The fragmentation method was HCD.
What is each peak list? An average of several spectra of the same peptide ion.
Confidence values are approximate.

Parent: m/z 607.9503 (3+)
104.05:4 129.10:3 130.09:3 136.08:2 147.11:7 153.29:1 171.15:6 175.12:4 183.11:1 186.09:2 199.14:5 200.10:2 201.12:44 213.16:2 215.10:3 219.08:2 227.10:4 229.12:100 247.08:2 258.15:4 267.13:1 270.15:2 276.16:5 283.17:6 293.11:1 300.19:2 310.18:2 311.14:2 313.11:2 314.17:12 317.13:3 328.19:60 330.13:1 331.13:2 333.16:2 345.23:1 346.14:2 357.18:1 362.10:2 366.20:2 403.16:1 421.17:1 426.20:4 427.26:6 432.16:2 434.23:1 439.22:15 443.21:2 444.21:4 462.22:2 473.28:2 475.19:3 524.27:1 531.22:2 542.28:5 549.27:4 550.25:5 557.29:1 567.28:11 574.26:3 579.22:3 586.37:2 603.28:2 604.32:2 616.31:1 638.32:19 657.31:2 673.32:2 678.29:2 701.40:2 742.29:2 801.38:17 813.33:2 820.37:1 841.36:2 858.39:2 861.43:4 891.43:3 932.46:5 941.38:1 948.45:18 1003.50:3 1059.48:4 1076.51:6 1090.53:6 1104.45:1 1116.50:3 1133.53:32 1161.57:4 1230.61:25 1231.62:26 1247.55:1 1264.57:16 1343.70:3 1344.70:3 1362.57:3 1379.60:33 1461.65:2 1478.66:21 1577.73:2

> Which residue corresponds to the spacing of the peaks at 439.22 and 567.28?
The distance between the peaks is 128.06, which fits the residue mass of glutamine (Q), 128.06.

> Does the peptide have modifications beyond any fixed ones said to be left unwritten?
Yes, list oxidation on M6.

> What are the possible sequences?
DLVVDM[Oxidation]GQFYAQYEK (0.99)

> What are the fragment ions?
104.05 → Imm-M
129.10 → y1-H2O
130.09 → y1-NH3
136.08 → Imm-Y
147.11 → y1
171.15 → internal-VV-CO
186.09 → internal-GQ
199.14 → internal-VV
200.10 → internal-AQ
201.12 → a2
213.16 → internal-LV
215.10 → internal-VD
229.12 → b2
258.15 → y2-H2O
276.16 → y2
293.11 → internal-YE
300.19 → a3
310.18 → b3-H2O
311.14 → internal-FY
314.17 → internal-VVD
328.19 → b3
333.16 → internal-GQF
403.16 → internal-QYE-H2O
421.17 → internal-QYE
427.26 → b4
439.22 → y3
524.27 → b5-H2O
542.28 → b5
549.27 → y4-H2O
550.25 → y4-NH3
567.28 → y4
638.32 → y5
801.38 → y6
948.45 → y7
1059.48 → y8-NH3
1076.51 → y8
1116.50 → y9-NH3
1133.53 → y9

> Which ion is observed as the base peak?
Assignment for m/z 229.12: b2, i.e. the first 2 residues (DL), charge 1+.

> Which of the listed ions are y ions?
y1, y2, y3, y4, y5, y6, y7, y8 and y9.